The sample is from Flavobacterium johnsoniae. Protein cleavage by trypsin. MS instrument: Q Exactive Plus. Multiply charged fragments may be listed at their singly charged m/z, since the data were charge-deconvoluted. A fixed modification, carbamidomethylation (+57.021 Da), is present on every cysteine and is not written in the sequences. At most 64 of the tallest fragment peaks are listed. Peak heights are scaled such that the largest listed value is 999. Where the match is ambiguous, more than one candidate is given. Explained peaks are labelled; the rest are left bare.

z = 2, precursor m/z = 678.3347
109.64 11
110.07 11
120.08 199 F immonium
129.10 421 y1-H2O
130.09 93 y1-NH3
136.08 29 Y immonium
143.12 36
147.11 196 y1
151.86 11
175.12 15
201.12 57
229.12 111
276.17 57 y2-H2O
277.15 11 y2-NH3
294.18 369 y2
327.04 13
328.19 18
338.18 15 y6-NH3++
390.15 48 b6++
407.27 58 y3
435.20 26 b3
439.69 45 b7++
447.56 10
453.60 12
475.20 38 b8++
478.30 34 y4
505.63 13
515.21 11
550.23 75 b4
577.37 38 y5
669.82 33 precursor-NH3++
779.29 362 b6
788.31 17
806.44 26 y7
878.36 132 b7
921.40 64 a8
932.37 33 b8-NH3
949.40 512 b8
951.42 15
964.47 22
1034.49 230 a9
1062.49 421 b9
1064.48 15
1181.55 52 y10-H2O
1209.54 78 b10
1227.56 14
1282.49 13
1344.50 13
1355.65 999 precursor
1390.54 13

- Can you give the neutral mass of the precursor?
  Taking the proton mass 1.00728 off the m/z and then multiplying by 2 gives 1354.655 Da.

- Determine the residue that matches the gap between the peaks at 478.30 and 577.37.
  The residue mass of valine (V) is 99.07, which matches the gap of 99.07.

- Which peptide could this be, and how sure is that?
  RYDDNDVAIFK, very strong